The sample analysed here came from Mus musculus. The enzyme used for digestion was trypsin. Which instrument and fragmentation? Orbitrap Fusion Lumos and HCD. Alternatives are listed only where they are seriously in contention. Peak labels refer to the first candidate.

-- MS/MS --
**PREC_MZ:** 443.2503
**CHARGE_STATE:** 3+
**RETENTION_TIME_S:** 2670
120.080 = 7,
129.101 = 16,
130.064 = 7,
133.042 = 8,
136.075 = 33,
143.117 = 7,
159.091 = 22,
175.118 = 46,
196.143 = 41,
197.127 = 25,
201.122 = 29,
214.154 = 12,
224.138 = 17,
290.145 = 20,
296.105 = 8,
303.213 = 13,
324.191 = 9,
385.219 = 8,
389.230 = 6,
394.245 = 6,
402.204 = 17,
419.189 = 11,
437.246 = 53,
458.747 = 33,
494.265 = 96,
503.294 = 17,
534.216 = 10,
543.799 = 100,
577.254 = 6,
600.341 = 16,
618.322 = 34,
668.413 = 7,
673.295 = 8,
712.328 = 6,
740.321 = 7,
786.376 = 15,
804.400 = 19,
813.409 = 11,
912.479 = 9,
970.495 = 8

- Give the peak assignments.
  y1 = 175.118; y2 = 290.145; y3 = 419.189; y4 = 534.216; y6²⁺ = 402.204; y7²⁺ = 458.747; y8²⁺ = 494.265; y9²⁺ = 543.799; y10²⁺ = 600.341; y5-NH3 = 673.295; y6-NH3 = 786.376; y8-NH3 = 970.495; b2-H2O = 224.138; b3-NH3 = 324.191; b4-H2O = 394.245; a2 = 214.154; precursor-H2O³⁺ = 437.246

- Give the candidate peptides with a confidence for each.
  QLVALLRDEDR (confidence 0.99)
Likely co-fragmented peptide: DIRPYC[Carbamidomethyl]YWDAEKR (4+), giving y2 = 303.213; b3 = 385.219; y4 = 503.294; y5 = 618.322; y6 = 804.400